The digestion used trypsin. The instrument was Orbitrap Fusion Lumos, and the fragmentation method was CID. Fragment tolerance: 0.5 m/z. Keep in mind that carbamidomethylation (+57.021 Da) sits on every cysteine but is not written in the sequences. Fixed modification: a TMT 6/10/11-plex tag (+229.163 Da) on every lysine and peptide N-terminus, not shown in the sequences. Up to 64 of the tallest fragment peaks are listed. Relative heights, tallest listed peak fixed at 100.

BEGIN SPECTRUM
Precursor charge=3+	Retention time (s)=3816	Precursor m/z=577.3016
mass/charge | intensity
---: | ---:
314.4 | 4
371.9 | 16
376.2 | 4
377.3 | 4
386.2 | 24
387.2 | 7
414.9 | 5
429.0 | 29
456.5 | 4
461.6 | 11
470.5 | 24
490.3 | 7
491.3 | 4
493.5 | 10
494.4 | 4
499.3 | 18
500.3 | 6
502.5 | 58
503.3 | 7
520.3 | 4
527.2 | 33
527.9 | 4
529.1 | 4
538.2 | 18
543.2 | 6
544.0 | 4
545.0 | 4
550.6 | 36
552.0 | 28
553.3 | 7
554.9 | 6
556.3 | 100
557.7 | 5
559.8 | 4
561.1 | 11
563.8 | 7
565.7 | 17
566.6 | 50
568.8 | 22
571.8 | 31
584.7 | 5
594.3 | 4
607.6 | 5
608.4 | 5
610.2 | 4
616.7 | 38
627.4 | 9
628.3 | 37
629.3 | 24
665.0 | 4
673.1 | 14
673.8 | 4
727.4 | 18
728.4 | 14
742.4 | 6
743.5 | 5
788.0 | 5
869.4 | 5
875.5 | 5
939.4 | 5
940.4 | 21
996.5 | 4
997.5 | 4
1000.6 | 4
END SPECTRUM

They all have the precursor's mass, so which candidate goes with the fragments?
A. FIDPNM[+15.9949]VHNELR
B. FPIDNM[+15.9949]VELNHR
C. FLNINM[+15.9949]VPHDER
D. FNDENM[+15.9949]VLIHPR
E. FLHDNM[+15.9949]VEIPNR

Answer: E, FLHDNM[+15.9949]VEIPNR. Compare the matched b and y ions: 2 for A, 3 for B, 5 for C, 3 for D and 16 for E.

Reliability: almost certain, 99%
Annotation:
371.9 b4^2
386.2 y3
387.2 y3 M+1
429.0 b5^2 or y7-18^2
490.3 b2
493.5 b6-18^2
499.3 y4
500.3 y4 M+1
502.5 b6^2
552.0 b7^2
616.7 b8^2
627.4 b3
628.3 y5
673.1 b9^2
727.4 y6
742.4 b4